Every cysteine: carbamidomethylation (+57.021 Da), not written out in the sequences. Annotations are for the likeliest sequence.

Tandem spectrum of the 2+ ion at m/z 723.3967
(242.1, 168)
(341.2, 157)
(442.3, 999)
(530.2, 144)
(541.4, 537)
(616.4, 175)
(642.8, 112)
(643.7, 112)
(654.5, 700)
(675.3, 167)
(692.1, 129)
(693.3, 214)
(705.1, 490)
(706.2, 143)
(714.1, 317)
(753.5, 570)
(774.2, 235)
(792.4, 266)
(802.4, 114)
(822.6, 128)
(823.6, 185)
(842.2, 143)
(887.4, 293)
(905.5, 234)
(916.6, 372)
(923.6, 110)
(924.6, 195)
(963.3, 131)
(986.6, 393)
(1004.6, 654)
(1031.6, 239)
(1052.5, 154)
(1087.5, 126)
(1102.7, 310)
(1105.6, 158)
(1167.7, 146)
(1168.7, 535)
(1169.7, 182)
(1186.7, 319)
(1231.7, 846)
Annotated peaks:
242.1,y2 +GR[Label:13C(6)15N(4)]
341.2,y3 +V
442.3,y4 +T
541.4,y5 +V
654.5,y6 +L
753.5,y7 +V
916.6,y8 +Y
1031.6,y9 +D
1102.7,y10 +A
1231.7,y11 +E
616.4,y11 2+
530.2,b5
693.3,b6 +Y
792.4,b7 +V
905.5,b8 +L
1004.6,b9 +V
1105.6,b10 +T
675.3,b6-H2O
887.4,b8-H2O
986.6,b9-H2O
1087.5,b10-H2O
1186.7,b11-H2O
714.1,prec-H2O 2+
Top hit: TIEADYVLVTVGR[Label:13C(6)15N(4)], 99%
Modifications: a heavy SILAC label on R13
Formula: C58[13C]6H106N12[15N]4O21
Monoisotopic mass: 1444.7801 Da
Precursor mass error: -0.9 ppm
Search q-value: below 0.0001
Observed mass: 1444.779 Da
Stretches of unproven order: T1-I2, G12-R13

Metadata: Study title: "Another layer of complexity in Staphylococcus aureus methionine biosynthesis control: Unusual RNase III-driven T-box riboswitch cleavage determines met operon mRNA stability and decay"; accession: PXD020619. The origin of the sample is Staphylococcus aureus subsp. aureus str. Newman. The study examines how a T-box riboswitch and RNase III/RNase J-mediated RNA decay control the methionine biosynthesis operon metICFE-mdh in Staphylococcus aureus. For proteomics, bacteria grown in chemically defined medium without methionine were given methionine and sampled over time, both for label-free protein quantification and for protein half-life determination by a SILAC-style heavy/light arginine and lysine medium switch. Sample details: strain: Newman; material: cells; medium: chemically defined medium without methionine; treatment: methionine addition after methionine deprivation; dose: 10 mM methionine. The protein sample was treated with trypsin for digestion. Low-resolution MS/MS; allow 0.5 m/z on fragment masses.